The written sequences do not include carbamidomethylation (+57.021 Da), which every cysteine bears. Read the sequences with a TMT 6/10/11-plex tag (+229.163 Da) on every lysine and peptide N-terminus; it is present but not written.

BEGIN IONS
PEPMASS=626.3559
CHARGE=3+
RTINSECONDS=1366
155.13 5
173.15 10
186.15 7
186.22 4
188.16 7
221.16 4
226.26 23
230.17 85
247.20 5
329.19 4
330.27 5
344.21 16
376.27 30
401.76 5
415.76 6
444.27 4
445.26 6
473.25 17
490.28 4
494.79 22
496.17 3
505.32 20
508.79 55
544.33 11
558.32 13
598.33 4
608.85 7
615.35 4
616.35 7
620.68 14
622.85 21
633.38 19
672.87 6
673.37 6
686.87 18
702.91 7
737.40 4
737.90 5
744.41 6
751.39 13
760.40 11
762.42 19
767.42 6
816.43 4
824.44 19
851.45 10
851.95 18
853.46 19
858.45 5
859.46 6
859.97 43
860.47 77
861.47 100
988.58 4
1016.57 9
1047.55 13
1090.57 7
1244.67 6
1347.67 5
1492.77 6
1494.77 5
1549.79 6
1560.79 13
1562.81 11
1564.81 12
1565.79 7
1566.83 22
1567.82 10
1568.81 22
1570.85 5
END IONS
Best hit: NEKGEVEQEK
Estimated probability: 99%
Modifications: only the fixed ones; Monoisotopic mass: 1876.0510 Da; Matched intensity: 51%; Bond coverage: 9 of 9; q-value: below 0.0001; Source protein: Plasma membrane calcium-transporting ATPase 4 (ATP2B4, P23634); Residues the ladder does not order: none
Fragment assignments: 376.27 [y1], 505.32 [y2], 633.38 [y3], 762.42 [y4], 861.47 [y5], 1047.55 [y7], 702.91 [y8++], 767.42 [y9++], 344.21 [b1], 473.25 [b2], 415.76 [b3++], 444.27 [b4++], 1016.57 [b5], 508.79 [b5++], 558.32 [b6++], 1244.67 [b7], 622.85 [b7++], 686.87 [b8++], 751.39 [b9++], 615.35 [y3-H2O], 616.35 [y3-NH3], 744.41 [y4-H2O], 445.26 [a2], 988.58 [a5], 620.68 [precursor-NH3+++], 230.17 [whole tag]

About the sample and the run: Derived from Homo sapiens. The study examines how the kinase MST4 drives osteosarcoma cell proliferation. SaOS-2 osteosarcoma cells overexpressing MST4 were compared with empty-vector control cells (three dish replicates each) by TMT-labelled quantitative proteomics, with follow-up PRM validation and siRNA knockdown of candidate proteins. Conditions of this sample: strain: SaOS-2; material: osteosarcoma cells; tmt mix: MST4 overexpression and empty vector control, three replicates each. Enzymatic digestion was performed using trypsin. Fragmentation by HCD; spectra measured on Orbitrap Fusion.